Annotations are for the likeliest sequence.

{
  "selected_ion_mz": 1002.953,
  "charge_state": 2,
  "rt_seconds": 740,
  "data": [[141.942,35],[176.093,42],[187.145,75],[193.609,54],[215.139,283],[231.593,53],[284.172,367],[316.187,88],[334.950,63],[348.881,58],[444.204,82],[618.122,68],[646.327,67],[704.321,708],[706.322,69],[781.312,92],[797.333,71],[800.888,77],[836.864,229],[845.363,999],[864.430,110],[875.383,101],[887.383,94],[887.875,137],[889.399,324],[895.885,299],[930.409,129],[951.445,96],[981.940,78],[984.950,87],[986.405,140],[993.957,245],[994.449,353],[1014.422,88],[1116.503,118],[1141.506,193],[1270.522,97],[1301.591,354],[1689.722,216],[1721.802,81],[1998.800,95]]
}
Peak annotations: 284.172 (y2 +HK) | 444.204 (y3 +C(cam)) | 704.321 (y5 +PY) | 889.399 (y7 +GQ) | 1270.522 (y10 +EHD) | 1689.722 (y15) | 845.363 (y15++) | 895.885 (y16++ +T) | 215.139 (b2 +TL) | 316.187 (b3 +T) | 864.430 (b9) | 1116.503 (b11 +HD) | 1301.591 (b13 +GQ) | 986.405 (y8-H2O) | 887.383 (y16-NH3++) | 646.327 (b7-H2O) | 187.145 (a2) | 993.957 (precursor-H2O++) | 994.449 (precursor-NH3++)
Rank 1: TLTPGGHAEHDGQPYC(cam)HK (90%)
Chemical formula: C85H125N27O28S
Calculated monoisotopic mass: 2003.8908 Da
Share of listed intensity explained: 72%
Protein's organism: Homo sapiens
Measured neutral mass: 2003.891 Da

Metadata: Sample from Homo sapiens. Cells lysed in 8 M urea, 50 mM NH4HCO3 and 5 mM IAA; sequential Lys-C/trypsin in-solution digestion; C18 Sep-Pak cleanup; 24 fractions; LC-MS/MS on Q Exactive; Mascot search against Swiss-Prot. Experimental condition: run type: fraction series; strain: Hep3B; material: cells; health: hepatocellular carcinoma; method: Q Exactive, data-dependent LC-MS/MS; fraction: fraction 20. Fragmentation type: HCD.